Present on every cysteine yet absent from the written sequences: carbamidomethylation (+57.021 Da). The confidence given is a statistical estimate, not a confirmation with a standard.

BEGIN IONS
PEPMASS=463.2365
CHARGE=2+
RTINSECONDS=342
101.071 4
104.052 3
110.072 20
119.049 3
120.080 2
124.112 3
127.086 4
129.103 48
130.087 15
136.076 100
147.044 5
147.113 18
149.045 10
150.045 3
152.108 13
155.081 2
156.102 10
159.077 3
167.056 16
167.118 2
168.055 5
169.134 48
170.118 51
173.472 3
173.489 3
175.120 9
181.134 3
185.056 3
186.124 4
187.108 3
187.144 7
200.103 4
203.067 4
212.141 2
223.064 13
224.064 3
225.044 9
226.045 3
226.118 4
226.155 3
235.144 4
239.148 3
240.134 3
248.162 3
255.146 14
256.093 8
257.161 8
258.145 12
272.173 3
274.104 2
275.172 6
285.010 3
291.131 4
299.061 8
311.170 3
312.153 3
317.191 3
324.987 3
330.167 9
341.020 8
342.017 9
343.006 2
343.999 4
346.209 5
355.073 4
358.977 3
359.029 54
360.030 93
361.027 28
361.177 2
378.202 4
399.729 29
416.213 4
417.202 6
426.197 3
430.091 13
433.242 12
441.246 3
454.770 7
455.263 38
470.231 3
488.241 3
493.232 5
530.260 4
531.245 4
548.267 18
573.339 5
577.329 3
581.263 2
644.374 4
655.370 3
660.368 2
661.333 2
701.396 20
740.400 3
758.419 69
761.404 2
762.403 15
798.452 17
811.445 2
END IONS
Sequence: YK(hib)DSAQK, 75%
Fragment assignments:
101.071	imm. Q
129.103	y1-H2O
130.087	y1-NH3
136.076	imm. Y
147.113	y1
256.093	internal-DSA-H2O
257.161	y2-H2O
258.145	y2-NH3
274.104	internal-DSA
275.172	y2
346.209	y3
361.177	b2-NH3
378.202	b2
416.213	y4-NH3
417.202	internal-K(hib)DS
433.242	y4
493.232	b3
530.260	y5-H2O
531.245	y5-NH3
548.267	y5
762.403	y6

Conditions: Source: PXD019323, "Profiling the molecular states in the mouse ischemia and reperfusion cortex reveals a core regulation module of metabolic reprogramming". Species sampled: Mus musculus. Enzyme used for proteolysis: trypsin. Instrument = Q Exactive Plus; fragmentation = HCD.